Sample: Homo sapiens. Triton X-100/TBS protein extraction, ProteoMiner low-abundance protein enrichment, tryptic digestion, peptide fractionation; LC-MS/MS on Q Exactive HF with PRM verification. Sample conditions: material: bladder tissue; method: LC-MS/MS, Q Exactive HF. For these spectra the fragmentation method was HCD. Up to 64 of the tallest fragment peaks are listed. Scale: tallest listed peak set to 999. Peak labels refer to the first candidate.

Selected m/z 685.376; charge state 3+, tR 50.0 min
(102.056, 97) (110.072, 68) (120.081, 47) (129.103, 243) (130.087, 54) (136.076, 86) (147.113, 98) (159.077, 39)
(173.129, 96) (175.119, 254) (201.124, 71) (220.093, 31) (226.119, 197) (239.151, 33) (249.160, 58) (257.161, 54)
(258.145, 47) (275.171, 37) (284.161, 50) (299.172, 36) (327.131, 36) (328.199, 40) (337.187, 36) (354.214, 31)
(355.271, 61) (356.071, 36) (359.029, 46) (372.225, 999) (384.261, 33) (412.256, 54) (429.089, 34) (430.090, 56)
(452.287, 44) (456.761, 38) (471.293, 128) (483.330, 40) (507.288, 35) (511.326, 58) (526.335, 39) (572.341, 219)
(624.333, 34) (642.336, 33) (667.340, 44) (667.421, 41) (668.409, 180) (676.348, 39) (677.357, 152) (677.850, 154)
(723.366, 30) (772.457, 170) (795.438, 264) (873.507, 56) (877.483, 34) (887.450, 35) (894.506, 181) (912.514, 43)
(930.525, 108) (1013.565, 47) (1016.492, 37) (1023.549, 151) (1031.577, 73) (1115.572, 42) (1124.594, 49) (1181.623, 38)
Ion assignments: y1 +K at 147.113, y2 +Q at 275.171, y3 +P at 372.225, y4 +V at 471.293, y5 +T at 572.341, y7 +SI at 772.457, y8 +T at 873.507, y9 +G at 930.525, y10 +T at 1031.577, b3 +KLL at 355.271, b5 +NG at 526.335, b8 +PGD at 795.438, b9 +V at 894.506, b10 +E at 1023.549, b11 +T at 1124.594, b12 +G at 1181.623, y1-H2O at 129.103, y1-NH3 at 130.087, y2-H2O at 257.161, y2-NH3 at 258.145, y3-H2O at 354.214, y6-H2O at 667.421, y9-H2O at 912.514, y9-H2O(2+) at 456.761, y10-H2O at 1013.565, y10-H2O(2+) at 507.288, b4-NH3 at 452.287, b9-NH3 at 877.483, b14-H2O(2+) at 676.348, int. TG at 159.077, int. SI-CO at 173.129, int. SI at 201.124, int. PQ at 226.119, int. GPGD at 327.131, immonium E at 102.056
Match: KLLNGPGDVETGTSITVPQK (99%)
PTMs: none; Elemental formula: C89H152N24O31; Intensity explained: 68%; Bond coverage: 13 of 19; Source protein: Putative divalent cation/proton antiporter TMEM165 (TMEM165, Q9HC07); Precursor neutral mass: 2053.106 Da